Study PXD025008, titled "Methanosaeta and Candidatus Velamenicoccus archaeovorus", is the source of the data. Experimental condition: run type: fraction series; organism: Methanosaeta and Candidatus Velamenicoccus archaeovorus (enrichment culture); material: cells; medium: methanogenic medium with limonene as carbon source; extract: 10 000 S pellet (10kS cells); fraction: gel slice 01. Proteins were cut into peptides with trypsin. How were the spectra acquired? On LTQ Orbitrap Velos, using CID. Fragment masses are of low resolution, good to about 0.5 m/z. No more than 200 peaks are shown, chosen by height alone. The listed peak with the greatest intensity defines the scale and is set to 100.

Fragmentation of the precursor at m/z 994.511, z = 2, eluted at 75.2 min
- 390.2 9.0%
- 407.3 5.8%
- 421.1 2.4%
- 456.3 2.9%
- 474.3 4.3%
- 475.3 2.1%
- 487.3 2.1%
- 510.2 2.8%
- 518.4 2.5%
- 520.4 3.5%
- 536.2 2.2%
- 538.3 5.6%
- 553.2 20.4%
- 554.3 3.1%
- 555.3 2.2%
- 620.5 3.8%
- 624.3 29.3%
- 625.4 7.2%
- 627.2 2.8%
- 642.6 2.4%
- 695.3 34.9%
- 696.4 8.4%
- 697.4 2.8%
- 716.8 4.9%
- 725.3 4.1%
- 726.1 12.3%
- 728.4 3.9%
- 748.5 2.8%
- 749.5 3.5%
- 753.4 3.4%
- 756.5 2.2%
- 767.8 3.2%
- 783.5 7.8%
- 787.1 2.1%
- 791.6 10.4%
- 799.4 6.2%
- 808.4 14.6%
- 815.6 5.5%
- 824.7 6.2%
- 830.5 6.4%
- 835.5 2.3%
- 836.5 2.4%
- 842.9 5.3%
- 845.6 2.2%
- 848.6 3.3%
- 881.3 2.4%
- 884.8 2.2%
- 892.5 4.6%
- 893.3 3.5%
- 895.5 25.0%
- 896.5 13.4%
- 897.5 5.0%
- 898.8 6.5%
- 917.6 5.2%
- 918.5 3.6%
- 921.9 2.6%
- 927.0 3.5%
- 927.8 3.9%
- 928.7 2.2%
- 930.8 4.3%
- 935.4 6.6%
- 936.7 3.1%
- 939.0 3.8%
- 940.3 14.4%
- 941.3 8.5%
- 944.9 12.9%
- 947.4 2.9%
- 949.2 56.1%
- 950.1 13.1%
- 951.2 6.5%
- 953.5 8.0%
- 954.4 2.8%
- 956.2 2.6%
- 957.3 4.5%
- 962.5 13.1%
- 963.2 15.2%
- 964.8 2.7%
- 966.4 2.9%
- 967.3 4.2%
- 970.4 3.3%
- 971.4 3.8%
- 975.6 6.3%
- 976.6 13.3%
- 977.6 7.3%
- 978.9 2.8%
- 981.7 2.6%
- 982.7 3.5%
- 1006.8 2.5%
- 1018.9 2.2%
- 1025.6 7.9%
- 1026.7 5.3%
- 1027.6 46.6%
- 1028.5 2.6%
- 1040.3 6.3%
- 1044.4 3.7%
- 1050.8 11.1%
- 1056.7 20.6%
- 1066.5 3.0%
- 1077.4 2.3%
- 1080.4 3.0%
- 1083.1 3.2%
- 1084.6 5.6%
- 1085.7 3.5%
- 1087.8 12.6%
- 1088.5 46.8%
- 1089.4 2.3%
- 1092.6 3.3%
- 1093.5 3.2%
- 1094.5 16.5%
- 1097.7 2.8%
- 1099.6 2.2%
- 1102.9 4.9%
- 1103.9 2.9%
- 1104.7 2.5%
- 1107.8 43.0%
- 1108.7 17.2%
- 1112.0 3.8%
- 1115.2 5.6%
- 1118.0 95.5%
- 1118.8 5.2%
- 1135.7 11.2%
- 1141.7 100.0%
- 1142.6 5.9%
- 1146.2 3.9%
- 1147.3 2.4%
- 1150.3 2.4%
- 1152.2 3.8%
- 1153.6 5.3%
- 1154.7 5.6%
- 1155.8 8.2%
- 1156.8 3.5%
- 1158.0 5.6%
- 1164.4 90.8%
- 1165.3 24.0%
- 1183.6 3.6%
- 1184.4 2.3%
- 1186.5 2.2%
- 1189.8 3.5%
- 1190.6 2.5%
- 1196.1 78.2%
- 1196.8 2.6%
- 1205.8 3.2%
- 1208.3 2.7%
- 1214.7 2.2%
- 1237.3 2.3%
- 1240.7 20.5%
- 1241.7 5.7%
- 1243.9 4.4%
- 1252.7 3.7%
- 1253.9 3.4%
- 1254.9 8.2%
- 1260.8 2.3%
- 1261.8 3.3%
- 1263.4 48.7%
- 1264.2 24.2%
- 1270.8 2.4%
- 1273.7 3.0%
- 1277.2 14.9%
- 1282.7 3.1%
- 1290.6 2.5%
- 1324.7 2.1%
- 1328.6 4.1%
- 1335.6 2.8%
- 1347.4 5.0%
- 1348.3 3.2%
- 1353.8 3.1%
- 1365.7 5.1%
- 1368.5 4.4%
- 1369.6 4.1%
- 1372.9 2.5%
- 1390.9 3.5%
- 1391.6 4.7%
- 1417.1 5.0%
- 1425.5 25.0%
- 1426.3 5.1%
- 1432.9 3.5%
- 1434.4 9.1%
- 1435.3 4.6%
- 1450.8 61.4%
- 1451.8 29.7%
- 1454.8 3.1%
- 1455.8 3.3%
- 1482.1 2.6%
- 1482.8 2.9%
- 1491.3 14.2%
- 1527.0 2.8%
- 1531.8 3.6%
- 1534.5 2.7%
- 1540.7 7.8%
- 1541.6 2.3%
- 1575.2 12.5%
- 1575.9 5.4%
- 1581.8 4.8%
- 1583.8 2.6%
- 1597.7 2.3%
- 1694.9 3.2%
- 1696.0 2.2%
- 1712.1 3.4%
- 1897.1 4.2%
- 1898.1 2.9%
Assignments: [(1450.8, "y12"), (1451.8, "y12 13C"), (1240.7, "y10"), (963.2, "b9"), (726.1, "y12^2"), (1135.7, "y9-18"), (390.2, "y3-17"), (1025.6, "y8"), (783.5, "y6"), (407.3, "y3"), (1241.7, "y10 13C"), (538.3, "b5"), (1153.6, "y9"), (1026.7, "y8 13C"), (1581.8, "b14"), (620.5, "y5"), (1092.6, "b10"), (1694.9, "b15"), (1353.8, "y11"), (1597.7, "y13"), (835.5, "b8"), (1696.0, "b15 13C")]
Candidates: {"FGVSM[Oxidation]PISQEIYNVLFK": 0.90}
Mods: oxidation on M5
Elemental formula: C93H142N20O26S
Share of listed intensity explained: 13%
Bond coverage: 11 of 16
Neutral mass: 1987.007 Da
Residues whose order the peaks leave open: F1-S4, N13-V14, F16-K17